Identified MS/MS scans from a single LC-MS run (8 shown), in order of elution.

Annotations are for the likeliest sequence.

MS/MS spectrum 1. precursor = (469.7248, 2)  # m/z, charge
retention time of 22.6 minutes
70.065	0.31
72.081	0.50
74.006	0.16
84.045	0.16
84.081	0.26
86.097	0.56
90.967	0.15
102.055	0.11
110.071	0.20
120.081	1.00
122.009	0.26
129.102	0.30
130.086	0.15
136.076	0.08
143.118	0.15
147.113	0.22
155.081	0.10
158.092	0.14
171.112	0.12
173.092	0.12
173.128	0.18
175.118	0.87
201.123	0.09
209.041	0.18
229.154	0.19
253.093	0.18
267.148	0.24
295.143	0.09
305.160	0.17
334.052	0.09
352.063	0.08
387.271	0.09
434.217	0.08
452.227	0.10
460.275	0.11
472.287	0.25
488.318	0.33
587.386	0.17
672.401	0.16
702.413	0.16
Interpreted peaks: y1 +R 175.118 | y3 +VI 387.271 | y4 +T 488.318 | y5 +V 587.386 | y6 +D 702.413 | b3 +C[+45.9877]SD 352.063 | y1-NH3 158.092 | b3-H2O 334.052 | a1 122.009 | a2 209.041 | imm. V 72.081 | imm. L/I 86.097
Suggested sequence: C[+45.9877]SDVTVIR (very likely)

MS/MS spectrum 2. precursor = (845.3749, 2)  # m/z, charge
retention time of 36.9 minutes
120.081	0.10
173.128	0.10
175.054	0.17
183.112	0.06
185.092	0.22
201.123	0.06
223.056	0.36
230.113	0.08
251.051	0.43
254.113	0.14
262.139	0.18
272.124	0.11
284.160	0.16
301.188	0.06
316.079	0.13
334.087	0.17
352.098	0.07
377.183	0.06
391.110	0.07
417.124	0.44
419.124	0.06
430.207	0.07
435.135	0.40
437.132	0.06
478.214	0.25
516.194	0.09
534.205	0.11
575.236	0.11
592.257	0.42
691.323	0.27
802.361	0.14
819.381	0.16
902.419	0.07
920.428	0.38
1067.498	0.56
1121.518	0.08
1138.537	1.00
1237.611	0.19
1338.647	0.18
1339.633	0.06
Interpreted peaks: y2 +DK 262.139 | y4 +SE 478.214 | y5 +N 592.257 | y6 +V 691.323 | y7 +Q 819.381 | y8 +T 920.428 | y9 +F 1067.498 | y10 +A 1138.537 | y11 +V 1237.611 | y12 +T 1338.647 | b2 +TC[+45.9877] 251.051 | b3 +T 352.098 | y5-NH3 575.236 | y7-NH3 802.361 | y8-H2O 902.419 | y10-NH3 1121.518 | b3-H2O 334.087 | b4-H2O 435.135 | b5-H2O 534.205 | a2 223.056 | TV-CO internal 173.128 | TV-H2O internal 183.112 | TV internal 201.123 | TQ internal 230.113 | FTQ internal 377.183 | imm. F 120.081
Suggested sequence: TC[+45.9877]TTVAFTQVNSEDK (very likely)

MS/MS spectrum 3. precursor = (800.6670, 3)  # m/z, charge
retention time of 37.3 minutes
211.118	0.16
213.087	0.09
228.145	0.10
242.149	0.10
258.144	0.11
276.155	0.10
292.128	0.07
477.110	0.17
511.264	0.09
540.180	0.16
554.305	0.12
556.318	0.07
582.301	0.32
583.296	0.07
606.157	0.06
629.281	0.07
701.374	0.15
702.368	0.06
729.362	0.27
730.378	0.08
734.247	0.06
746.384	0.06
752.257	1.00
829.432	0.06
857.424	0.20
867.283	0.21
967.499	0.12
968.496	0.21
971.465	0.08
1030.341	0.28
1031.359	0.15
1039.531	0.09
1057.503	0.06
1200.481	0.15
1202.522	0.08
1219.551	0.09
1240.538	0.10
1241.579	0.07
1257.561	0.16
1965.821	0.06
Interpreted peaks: y2 +EK 276.155 | y4 +C[+45.9877]D 540.180 | y6 +PD 752.257 | y7 +D 867.283 | y8 +Y 1030.341 | b2 +AR 228.145 | b5 +PEG 511.264 | b6 +A 582.301 | b7 +F 729.362 | b8 +Q 857.424 | b9 +N 971.465 | b12 +NDG 1257.561 | b12 2+ 629.281 | y2-H2O 258.144 | y6-H2O 734.247 | b2-NH3 211.118 | b12-NH3 1240.538 | a6 554.305 | a7 701.374 | a8 829.432 | DP internal 213.087 | DPDC[+45.9877] internal 477.110
Suggested sequence: ARPEGAFQNNDGLYDPDC[+45.9877]DEK (very likely)

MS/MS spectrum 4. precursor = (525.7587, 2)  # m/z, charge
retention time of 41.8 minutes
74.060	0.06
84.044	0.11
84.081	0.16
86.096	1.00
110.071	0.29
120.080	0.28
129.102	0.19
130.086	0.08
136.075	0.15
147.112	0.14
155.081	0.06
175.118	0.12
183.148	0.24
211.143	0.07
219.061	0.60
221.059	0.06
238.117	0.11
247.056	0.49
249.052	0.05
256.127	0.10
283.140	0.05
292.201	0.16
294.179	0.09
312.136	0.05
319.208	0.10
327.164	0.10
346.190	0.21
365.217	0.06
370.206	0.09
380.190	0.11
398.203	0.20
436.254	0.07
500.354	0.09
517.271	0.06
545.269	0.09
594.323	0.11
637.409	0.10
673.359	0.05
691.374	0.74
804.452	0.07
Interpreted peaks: y1 +K 147.112 | y2 +F 294.179 | y3 +A 365.217 | y4 +A 436.254 | y6 +GT 594.323 | y7 +P 691.374 | y7 2+ 346.190 | y8 +L 804.452 | b2 +C[+45.9877]P 247.056 | y1-H2O 129.102 | y1-NH3 130.086 | y7-H2O 673.359 | a2 219.061 | PG internal 155.081 | PL-CO internal 183.148 | PL internal 211.143 | PGT-H2O internal 238.117 | PGT internal 256.127 | PGTA internal 327.164 | PGTAA internal 398.203 | PGTAAF internal 545.269 | imm. T 74.060 | imm. K-NH3 84.081 | imm. L/I 86.096 | imm. F 120.080
Suggested sequence: C[+45.9877]PLPGTAAFK (very likely)

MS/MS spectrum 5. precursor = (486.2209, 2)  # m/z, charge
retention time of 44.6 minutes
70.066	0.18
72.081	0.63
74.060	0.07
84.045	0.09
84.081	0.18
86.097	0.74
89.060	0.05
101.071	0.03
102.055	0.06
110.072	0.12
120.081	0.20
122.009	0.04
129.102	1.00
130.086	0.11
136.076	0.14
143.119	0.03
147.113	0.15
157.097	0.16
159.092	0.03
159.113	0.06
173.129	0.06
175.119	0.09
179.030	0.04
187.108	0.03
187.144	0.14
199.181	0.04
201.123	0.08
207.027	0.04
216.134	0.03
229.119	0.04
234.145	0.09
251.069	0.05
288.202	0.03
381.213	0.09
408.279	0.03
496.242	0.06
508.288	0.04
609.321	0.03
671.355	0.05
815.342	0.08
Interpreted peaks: y1 +K 147.113 | y2 +S 234.145 | y3 +F 381.213 | y4 +D 496.242 | y5 +L 609.321 | y7 +GC[+45.9877] 815.342 | b2 +GV 157.097 | y1-NH3 130.086 | y2-H2O 216.134 | a2 129.102 | GC[+45.9877]-CO internal 179.030 | LD-CO internal 201.123 | GC[+45.9877] internal 207.027 | LD internal 229.119 | imm. V 72.081 | imm. K-NH3 84.081 | imm. L/I 86.097 | imm. F 120.081
Suggested sequence: GVGC[+45.9877]LDFSK (very likely)

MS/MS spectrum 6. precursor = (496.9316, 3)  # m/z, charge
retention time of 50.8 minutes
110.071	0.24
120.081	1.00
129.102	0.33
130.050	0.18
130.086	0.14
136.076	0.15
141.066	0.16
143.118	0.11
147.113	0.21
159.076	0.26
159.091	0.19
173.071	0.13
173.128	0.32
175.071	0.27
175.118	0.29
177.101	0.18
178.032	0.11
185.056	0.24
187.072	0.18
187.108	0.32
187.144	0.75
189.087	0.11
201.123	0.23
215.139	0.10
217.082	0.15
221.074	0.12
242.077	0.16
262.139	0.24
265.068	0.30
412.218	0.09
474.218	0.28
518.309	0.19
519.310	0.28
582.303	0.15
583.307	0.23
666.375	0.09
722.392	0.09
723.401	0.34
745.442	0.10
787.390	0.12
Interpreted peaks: y1 +K 147.113 | y6 745.442 | b2 +GE 187.072 | y1-H2O 129.102 | y1-NH3 130.086 | a2 159.076
Suggested sequence: GEVSEEIEDIIKK (very likely)

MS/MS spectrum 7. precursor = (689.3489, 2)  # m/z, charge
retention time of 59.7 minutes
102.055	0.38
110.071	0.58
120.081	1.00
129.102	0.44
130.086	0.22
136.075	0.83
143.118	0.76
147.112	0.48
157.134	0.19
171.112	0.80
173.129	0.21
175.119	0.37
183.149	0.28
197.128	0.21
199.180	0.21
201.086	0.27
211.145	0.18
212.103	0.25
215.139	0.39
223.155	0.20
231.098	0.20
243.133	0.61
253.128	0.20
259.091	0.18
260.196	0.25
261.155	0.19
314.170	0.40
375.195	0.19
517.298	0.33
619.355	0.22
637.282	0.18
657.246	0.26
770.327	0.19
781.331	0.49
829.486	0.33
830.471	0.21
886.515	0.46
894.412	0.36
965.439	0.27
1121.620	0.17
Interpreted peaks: y1 +K 147.112 | y2 +N 261.155 | y3 +N 375.195 | y5 +C[+45.9877]L 637.282 | y7 +GS 781.331 | y8 +L 894.412 | y9 +A 965.439 | b2 +AV 171.112 | y1-H2O 129.102 | y1-NH3 130.086 | a2 143.118 | LEA internal 314.170 | imm. E 102.055
Suggested sequence: AVLEALGSC[+45.9877]LNNK (very likely)

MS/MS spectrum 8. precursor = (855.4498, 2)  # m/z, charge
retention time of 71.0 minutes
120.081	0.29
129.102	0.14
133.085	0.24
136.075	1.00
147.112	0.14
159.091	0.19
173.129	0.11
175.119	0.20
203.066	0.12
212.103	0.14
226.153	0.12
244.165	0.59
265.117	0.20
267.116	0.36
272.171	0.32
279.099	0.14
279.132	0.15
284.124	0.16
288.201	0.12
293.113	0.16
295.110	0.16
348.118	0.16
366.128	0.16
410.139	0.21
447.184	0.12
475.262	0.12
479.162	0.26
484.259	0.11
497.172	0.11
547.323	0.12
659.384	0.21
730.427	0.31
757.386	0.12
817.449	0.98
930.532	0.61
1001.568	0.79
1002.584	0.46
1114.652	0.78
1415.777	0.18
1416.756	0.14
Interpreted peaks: y1 +R 175.119 | y4 +QAT 475.262 | y6 +AL 659.384 | y7 +A 730.427 | y8 +S 817.449 | y9 +L 930.532 | y10 +A 1001.568 | y11 +L 1114.652 | y14 +DSV 1415.777 | b2 +MY 295.110 | b3 +D 410.139 | b4 +S 497.172 | b4-H2O 479.162 | a2 267.116 | DS internal 203.066 | YD internal 279.099 | YDS-H2O internal 348.118 | YDS internal 366.128 | imm. Y 136.075
Suggested sequence: MYDSVLALSAALQATR (near certain)

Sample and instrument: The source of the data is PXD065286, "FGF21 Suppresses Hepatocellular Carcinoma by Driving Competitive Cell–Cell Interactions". Sample species: Canis lupus familiaris. Conditions of this sample: strain: MDCK; material: cells; genotype: FLAG-tagged ASK1 stable expression with tetracycline-inducible Scrib shRNA; extract: biotin switch, anti-FLAG immunoprecipitation of ASK1, trypsin digest. The digest was prepared with trypsin. Data were collected on Q Exactive.